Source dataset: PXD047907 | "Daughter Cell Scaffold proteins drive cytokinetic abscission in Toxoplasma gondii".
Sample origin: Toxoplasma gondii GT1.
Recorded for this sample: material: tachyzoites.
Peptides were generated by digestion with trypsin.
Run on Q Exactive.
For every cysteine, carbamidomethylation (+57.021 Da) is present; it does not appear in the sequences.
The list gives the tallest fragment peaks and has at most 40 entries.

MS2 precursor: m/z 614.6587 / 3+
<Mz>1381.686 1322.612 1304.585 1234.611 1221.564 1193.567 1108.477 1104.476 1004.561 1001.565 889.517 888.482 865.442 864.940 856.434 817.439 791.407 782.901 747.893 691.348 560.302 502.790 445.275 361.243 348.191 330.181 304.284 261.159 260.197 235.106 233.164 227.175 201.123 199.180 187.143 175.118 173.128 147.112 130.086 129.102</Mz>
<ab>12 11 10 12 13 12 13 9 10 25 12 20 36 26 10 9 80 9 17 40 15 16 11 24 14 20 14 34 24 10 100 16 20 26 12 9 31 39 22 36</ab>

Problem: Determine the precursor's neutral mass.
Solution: By the relation M = (m/z − 1.00728) × 3, M is 1840.954 Da.

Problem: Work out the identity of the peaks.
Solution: 147.112 y1+ +K; 260.197 y2+ +L; 361.243 y3+ +T; 445.275 y8++; 1004.561 y9+ +D; 502.790 y9++; 560.302 y10++ +D; 1234.611 y11+ +D; 1381.686 y12+ +F; 691.348 y12++; 747.893 y13++ +L; 791.407 y14++ +S; 864.940 y15++ +F; 261.159 b2+ +IF; 348.191 b3+ +S; 129.102 y1-H2O+; 130.086 y1-NH3+; 856.434 y15-NH3++; 330.181 b3-H2O+; 233.164 a2+; 173.128 internal SL-CO; 201.123 internal SL; 235.106 internal FS; 865.442 y15++ isotope

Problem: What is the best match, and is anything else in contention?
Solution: IFSLFDDDRTGTITLK (0.99)

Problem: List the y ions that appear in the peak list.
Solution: y1, y2, y3, y8, y9, y10, y11, y12, y13, y14 and y15.

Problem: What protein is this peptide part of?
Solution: Centrin 2 (TGGT1_250340, S7V0C6), residues 107 to 122.

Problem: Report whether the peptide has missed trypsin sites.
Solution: Cleavage was missed after R9, for a total of 1.

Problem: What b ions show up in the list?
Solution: b2 and b3.